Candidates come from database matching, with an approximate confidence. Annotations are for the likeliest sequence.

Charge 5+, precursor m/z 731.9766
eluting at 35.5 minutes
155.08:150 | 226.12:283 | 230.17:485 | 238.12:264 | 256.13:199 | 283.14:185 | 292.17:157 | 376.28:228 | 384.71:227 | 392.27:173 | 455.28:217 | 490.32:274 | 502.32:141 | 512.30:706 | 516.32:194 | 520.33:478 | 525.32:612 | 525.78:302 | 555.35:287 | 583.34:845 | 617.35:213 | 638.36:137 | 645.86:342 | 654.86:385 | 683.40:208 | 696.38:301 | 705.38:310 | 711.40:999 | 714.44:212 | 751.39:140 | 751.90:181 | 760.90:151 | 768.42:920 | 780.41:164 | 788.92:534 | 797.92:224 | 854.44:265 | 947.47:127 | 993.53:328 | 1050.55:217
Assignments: 376.28 -> y(1) +K(+229.16), 455.28 -> b(3) +(+229.16)-GPA, 512.30 -> b(4) +G, 583.34 -> b(5) +A, 711.40 -> b(6) +Q, 768.42 -> b(7) +G, 993.53 -> b(9) +PQ, 1050.55 -> b(10) +G, 638.36 -> y(9)-NH3 2+, 751.39 -> b(7)-NH3, 555.35 -> a(5), 683.40 -> a(6), 226.12 -> internal-PAG, 238.12 -> internal-GPT-H2O, 256.13 -> internal-GPT, 283.14 -> internal-QGP, 617.35 -> internal-SDGK(+229.16), 230.17 -> intact tag
Top hit: (+229.16)-GPAGAQGPQGPTGLSGPTGEMGQTGSDGK(+229.16)DGAK(+229.16) - 0.90
Modified residues: a TMT 6/10/11-plex tag on the N-terminus, a TMT 6/10/11-plex tag on K29 and a TMT 6/10/11-plex tag on K33
Molecular formula: C144[13C]12H254N41[15N]3O54S
Precursor error: -1.4 ppm
Intensity explained: 54%
Bond coverage: 8 of 32
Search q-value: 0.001
Source protein: Type I collagen (A0A3G1ZIU1)
Position in protein: 739-771
Order not shown by the fragments: G1-A3, P8-Q9, P11-A32

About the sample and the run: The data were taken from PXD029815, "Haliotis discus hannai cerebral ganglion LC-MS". Taxon: Haliotis discus hannai. The sample: run type: fraction series; material: cerebral ganglion; time of day: 00:00 (group D) and 12:00 (group L) mixed in TMT set. The peptides come from proteins digested with trypsin. Spectra from LTQ FT, fragmentation method HCD.